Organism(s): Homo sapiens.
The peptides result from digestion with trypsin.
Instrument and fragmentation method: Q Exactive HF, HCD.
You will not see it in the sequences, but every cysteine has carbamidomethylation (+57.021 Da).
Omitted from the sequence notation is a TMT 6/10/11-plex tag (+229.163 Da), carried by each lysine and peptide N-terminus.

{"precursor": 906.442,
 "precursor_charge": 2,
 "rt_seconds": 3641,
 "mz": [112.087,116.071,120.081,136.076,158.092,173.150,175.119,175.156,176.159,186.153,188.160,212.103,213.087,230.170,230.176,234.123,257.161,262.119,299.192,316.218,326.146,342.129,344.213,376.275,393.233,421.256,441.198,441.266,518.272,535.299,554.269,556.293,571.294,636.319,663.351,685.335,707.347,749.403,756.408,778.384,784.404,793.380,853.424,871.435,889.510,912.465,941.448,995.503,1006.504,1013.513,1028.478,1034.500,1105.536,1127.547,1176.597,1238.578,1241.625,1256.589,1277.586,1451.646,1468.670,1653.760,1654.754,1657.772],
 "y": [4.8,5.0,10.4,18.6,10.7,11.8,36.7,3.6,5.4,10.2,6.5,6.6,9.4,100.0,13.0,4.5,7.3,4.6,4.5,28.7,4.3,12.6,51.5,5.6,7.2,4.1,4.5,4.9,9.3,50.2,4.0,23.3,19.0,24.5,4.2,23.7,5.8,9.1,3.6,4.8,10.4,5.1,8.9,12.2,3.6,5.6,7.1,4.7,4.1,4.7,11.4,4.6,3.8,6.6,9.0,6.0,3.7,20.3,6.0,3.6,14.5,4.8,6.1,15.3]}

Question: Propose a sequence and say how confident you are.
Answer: NPDEVSYAGDNFVR - almost certain

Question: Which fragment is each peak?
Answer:
ion	m/z
y1	175.12
y3	421.26
y4	535.30
y6	707.35
y7	778.38
y8	941.45
y9	1028.48
y10	1127.55
y11	1256.59
y13	1468.67
b1	344.21
b2	441.27
b3	556.29
b4	685.34
b5	784.40
b6	871.44
b7	1034.50
b8	1105.54
b10	1277.59
y1-17	158.09
y2-17	257.16
y4-17	518.27
y11-18	1238.58
y13-17	1451.65
b6-18	853.42
a1	316.22
a5	756.41
a7	1006.50
internal PD	213.09
internal NF-28	234.12
internal NF	262.12
internal PDE	342.13
internal PDEV	441.20
imm. R-17	112.09
imm. F	120.08
imm. Y	136.08
intact tag	230.17

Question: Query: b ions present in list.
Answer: b1, b2, b3, b4, b5, b6, b7, b8 and b10.

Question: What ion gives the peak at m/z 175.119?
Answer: m/z 175.119: y1, the last residue (R), charge 1+.

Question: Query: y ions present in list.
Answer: y1, y3, y4, y6, y7, y8, y9, y10, y11 and y13.